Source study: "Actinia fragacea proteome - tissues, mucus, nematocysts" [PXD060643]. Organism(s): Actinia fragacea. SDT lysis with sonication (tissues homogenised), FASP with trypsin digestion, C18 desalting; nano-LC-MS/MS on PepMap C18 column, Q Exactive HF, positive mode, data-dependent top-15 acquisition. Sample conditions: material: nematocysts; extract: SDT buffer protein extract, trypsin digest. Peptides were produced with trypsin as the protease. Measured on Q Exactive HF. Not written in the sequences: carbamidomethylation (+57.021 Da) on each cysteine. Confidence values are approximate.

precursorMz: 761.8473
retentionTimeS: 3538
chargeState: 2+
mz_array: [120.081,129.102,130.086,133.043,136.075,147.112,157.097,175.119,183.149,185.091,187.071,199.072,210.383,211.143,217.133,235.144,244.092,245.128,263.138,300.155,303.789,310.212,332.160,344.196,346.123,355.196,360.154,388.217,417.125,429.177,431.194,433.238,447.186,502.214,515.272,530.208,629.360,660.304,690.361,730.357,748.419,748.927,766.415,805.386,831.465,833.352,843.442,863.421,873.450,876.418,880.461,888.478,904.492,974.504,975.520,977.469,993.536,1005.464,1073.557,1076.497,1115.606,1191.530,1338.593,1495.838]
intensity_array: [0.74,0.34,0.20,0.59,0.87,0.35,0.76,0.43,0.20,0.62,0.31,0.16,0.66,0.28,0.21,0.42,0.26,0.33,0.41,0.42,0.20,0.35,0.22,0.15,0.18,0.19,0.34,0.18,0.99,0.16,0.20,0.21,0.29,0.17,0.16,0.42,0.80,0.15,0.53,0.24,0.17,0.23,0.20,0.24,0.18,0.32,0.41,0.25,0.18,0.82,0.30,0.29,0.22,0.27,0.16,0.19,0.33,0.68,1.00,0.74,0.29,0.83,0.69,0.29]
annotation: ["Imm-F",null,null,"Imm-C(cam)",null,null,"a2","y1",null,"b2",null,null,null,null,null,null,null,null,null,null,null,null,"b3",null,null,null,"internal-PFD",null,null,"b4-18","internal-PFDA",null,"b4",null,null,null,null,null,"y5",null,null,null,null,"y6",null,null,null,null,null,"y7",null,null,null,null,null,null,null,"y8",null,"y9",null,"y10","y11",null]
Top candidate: SPFDAEADCELLR
ID confidence: 99%
Lower-ranked matches: none found
Mods: only the fixed ones; Theoretical neutral mass: 1521.6770 Da; Mass error: +2.0 ppm; From protein: Annexin (LOC116308481, A0A6P8JAL5); Location: 225-237; Precursor neutral mass: 1521.680 Da